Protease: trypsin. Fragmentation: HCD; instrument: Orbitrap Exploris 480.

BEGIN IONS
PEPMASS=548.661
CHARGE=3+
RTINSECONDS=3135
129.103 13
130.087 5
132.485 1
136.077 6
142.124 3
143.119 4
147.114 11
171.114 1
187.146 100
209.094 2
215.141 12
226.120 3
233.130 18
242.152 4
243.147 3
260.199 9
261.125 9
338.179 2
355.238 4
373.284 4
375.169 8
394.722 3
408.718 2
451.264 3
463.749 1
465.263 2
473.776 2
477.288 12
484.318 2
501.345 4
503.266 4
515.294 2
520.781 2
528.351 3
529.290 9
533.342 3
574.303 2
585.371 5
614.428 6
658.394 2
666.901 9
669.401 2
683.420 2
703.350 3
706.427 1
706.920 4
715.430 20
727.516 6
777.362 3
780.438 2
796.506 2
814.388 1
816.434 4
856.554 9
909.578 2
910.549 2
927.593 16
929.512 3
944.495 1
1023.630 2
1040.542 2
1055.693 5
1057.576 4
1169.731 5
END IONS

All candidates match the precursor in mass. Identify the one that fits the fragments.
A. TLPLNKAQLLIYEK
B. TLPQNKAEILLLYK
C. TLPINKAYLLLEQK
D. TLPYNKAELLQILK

Option: D; peptide: TLPYNKAELLQILK.

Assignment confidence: 0.99
Identified fragments: 129.103 is y1-H2O | 130.087 is y1-NH3 | 136.077 is imm Y | 147.114 is y1 | 187.146 is y3^2 | 215.141 is b2 | 233.130 is internal PY-CO | 242.152 is internal LQ | 243.147 is internal NK | 260.199 is y2 | 261.125 is internal PY | 355.238 is internal LLQ | 373.284 is y3 | 375.169 is internal PYN | 394.722 is b7^2 | 477.288 is y12^3 | 484.318 is y4-NH3 | 501.345 is y4 | 503.266 is internal PYNK | 528.351 is y9^2 | 574.303 is internal PYNKA | 585.371 is y10^2 | 614.428 is y5 | 658.394 is y11-NH3^2 | 666.901 is y11^2 | 703.350 is internal PYNKAE | 706.427 is y12-H2O^2 | 706.920 is y12-NH3^2 | 715.430 is y12^2 | 727.516 is y6 | 856.554 is y7 | 909.578 is y8-H2O | 927.593 is y8 | 1055.693 is y9 | 1169.731 is y10